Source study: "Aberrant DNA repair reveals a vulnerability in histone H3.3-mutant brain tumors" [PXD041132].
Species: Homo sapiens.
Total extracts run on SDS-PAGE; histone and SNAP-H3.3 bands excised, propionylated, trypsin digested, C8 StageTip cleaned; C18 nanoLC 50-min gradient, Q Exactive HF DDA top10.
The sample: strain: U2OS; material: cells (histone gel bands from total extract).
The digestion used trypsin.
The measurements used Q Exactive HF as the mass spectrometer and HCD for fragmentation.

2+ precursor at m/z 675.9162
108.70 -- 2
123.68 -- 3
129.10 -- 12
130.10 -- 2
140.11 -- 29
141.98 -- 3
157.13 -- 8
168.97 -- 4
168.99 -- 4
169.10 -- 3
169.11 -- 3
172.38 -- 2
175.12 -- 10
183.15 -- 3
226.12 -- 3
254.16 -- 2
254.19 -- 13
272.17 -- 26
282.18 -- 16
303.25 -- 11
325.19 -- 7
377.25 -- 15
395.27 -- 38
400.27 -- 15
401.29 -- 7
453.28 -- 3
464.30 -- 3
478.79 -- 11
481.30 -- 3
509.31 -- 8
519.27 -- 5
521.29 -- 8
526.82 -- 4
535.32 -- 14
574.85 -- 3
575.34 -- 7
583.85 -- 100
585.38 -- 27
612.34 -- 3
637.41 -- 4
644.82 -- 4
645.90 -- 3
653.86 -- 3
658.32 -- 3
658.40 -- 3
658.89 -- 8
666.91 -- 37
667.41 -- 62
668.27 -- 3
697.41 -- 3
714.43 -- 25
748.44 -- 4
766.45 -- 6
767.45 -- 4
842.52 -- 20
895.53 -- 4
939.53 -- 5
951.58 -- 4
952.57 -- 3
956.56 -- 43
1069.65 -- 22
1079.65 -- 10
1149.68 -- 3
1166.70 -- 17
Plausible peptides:
* K(prop)PLNKEGKKPR - likely
* (prop)-KPLNKEGKKPR - unlikely
Species: Homo sapiens
Precursor neutral mass: 1349.818 Da
What each peak is, assuming the first:
108.70 -- 2 "?"
123.68 -- 3 "?"
129.10 -- 12 "?"
130.10 -- 2 "?"
140.11 -- 29 "?"
141.98 -- 3 "?"
157.13 -- 8 "a1"
168.97 -- 4 "?"
168.99 -- 4 "?"
169.10 -- 3 "?"
169.11 -- 3 "?"
172.38 -- 2 "?"
175.12 -- 10 "y1"
183.15 -- 3 "?"
226.12 -- 3 "?"
254.16 -- 2 "y2-H2O"
254.19 -- 13 "a2"
272.17 -- 26 "y2"
282.18 -- 16 "b2"
303.25 -- 11 "?"
325.19 -- 7 "int. PLN"
377.25 -- 15 "b3-H2O"
395.27 -- 38 "b3"
400.27 -- 15 "y3"
401.29 -- 7 "?"
453.28 -- 3 "int. PLNK"
464.30 -- 3 "?"
478.79 -- 11 "y8^2"
481.30 -- 3 "?"
509.31 -- 8 "b4"
519.27 -- 5 "?"
521.29 -- 8 "?"
526.82 -- 4 "y9-NH3^2"
535.32 -- 14 "y9^2"
574.85 -- 3 "y10-H2O^2"
575.34 -- 7 "y10-NH3^2"
583.85 -- 100 "y10^2"
585.38 -- 27 "y5"
612.34 -- 3 "?"
637.41 -- 4 "b5"
644.82 -- 4 "?"
645.90 -- 3 "?"
653.86 -- 3 "?"
658.32 -- 3 "?"
658.40 -- 3 "?"
658.89 -- 8 "?"
666.91 -- 37 "precursor-H2O^2"
667.41 -- 62 "precursor-NH3^2"
668.27 -- 3 "?"
697.41 -- 3 "?"
714.43 -- 25 "y6"
748.44 -- 4 "b6-H2O"
766.45 -- 6 "b6"
767.45 -- 4 "?"
842.52 -- 20 "y7"
895.53 -- 4 "?"
939.53 -- 5 "y8-NH3"
951.58 -- 4 "?"
952.57 -- 3 "?"
956.56 -- 43 "y8"
1069.65 -- 22 "y9"
1079.65 -- 10 "b9"
1149.68 -- 3 "y10-NH3"
1166.70 -- 17 "y10"